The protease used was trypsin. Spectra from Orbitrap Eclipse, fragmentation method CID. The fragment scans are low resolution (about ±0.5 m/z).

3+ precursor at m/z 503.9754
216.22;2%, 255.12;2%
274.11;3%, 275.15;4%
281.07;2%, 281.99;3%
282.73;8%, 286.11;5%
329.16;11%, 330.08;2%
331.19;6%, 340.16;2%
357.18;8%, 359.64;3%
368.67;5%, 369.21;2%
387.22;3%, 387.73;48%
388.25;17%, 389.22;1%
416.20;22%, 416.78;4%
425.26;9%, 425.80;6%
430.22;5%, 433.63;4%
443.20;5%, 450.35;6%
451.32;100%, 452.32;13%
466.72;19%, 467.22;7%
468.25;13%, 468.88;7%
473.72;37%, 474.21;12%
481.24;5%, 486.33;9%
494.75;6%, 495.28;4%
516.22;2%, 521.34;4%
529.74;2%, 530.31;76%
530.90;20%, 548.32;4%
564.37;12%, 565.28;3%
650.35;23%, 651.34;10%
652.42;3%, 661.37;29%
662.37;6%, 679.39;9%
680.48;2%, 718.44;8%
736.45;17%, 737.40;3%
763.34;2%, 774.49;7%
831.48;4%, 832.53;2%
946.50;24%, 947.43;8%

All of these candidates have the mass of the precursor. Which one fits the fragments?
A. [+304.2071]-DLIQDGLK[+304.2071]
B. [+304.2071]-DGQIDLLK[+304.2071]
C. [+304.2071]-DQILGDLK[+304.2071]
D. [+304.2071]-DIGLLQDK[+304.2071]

Option C.

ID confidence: confident
Peak identities: 451.32 -> y1, 530.31 -> b7++ or b2-H2O, 387.73 -> b4++, 473.72 -> b6++, 661.37 -> b3, 946.50 -> b6, 416.20 -> b5++, 736.45 -> y4, 452.32 -> y1 iso1, 564.37 -> y2, 425.26 -> y5++, 679.39 -> y3, 282.73 -> y2++, 718.44 -> y4-H2O, 947.43 -> b6 iso1, 774.49 -> b4, 368.67 -> y4++, 831.48 -> b5, 548.32 -> b2, 565.28 -> y2 iso1, 737.40 -> y4 iso1, 832.53 -> b5 iso1, 680.48 -> y3 iso1